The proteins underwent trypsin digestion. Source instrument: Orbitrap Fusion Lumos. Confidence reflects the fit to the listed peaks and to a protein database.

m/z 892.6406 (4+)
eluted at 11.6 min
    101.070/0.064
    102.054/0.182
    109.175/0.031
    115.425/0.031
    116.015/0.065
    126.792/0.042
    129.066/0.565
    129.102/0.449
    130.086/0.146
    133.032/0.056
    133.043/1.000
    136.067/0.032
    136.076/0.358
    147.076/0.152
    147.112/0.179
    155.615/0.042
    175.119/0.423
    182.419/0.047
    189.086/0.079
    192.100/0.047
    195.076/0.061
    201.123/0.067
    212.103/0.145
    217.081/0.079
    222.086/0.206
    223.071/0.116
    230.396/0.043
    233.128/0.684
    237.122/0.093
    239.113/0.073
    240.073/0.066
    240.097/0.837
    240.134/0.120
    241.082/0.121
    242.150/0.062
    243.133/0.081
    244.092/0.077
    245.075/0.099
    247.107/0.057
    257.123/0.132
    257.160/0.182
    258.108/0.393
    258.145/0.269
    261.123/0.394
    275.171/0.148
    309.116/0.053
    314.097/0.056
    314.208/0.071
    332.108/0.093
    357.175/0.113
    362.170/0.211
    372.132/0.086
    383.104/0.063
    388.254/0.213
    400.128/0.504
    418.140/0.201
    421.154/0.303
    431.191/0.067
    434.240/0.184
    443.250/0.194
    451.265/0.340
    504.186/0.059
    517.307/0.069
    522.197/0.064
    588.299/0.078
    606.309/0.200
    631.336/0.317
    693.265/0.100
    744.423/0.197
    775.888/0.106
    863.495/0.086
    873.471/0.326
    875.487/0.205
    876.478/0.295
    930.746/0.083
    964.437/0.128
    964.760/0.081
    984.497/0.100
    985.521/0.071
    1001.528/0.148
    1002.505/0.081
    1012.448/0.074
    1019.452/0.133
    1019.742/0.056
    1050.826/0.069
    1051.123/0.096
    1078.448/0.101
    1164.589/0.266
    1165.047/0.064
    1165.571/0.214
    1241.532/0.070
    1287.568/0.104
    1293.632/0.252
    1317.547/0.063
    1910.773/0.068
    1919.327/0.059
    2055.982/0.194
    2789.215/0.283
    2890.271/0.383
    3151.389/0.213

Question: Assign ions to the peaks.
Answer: 147.112 is y1 +K, 275.171 is y2 +Q, 388.254 is y3 +L, 517.307 is y4 +E, 631.336 is y5 +N, 744.423 is y6 +L, 873.471 is y7 +E, 1001.528 is y8 +Q, 1164.589 is y9 +Y, 1293.632 is y10 +E, 775.888 is y12++ +EK, 964.437 is y15++ +DFD, 2055.982 is y16 +K, 1165.047 is y18++ +C(+57.02)I, 2789.215 is y22, 2890.271 is y23 +T, 1050.826 is y25+++ +PY, 258.108 is b2 +EQ, 418.140 is b3 +C(+57.02), 129.102 is y1-H2O, 130.086 is y1-NH3, 257.160 is y2-H2O, 258.145 is y2-NH3, 984.497 is y8-NH3, 240.097 is b2-H2O, 241.082 is b2-NH3, 400.128 is b3-H2O, 102.054 is a1, 314.097 is int(SED-H2O), 332.108 is int(SED), 357.175 is int(ELN), 362.170 is int(PYT), 421.154 is int(C(+57.02)PY), 101.070 is imm Q, 133.043 is imm C(cam), 136.076 is imm Y

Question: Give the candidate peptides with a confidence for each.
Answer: EQC(+57.02)PYTSEDEC(+57.02)IKDFDEKEYQELNELQK - 99%

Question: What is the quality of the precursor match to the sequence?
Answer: Calculation gives m/z 892.6408, hence an error of -0.2 ppm.